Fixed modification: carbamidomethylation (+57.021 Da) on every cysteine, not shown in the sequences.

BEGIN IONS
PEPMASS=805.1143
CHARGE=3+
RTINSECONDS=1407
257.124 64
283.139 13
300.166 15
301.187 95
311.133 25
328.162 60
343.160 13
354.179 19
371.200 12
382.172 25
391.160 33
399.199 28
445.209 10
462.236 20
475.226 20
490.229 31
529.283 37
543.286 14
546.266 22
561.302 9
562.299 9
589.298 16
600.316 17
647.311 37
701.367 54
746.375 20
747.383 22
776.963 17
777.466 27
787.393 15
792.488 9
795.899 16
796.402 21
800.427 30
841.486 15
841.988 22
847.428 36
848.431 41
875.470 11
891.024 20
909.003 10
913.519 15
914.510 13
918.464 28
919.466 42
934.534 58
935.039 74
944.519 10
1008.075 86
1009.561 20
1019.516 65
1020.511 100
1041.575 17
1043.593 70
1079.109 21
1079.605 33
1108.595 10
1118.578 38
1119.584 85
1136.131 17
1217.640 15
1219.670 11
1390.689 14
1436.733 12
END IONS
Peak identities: 776.963 -> y15 2+; 841.486 -> y16 2+ +E; 891.024 -> y17 2+ +V; 934.534 -> y18 2+ +S; 1008.075 -> y19 2+ +F; 1043.593 -> y20 2+ +A; 1079.109 -> y21 2+ +A; 1136.131 -> y22 2+ +N; 257.124 -> b3 +AAN; 328.162 -> b4 +A; 399.199 -> b5 +A; 546.266 -> b6 +F; 311.133 -> b4-NH3; 382.172 -> b5-NH3; 300.166 -> a4; 777.466 -> y15 2+ 13C; 841.988 -> y16 2+ 13C; 935.039 -> y18 2+ 13C; 1079.605 -> y21 2+ 13C
Peptide: AANAAFSVEGKQLVTAPMPGKVVK
Match probability: 0.90
Modified residues: none
Mass error: +0.5 ppm
Backbone bonds with an ion: 8 of 23
From protein: Biotin/lipoic acid binding domain protein (MXAN_1110, Q1DDA3)
Residues: 90-113
Measured neutral mass: 2412.321 Da
Order not shown by the fragments: G10-K24

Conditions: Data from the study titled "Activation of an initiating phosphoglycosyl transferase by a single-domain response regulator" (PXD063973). Source organism: Myxococcus xanthus DK 1622. The sample: strain: DK1622 background; material: cells. Digestion enzyme: trypsin. Tandem mass spectra were obtained on Orbitrap Exploris 480 by means of HCD fragmentation.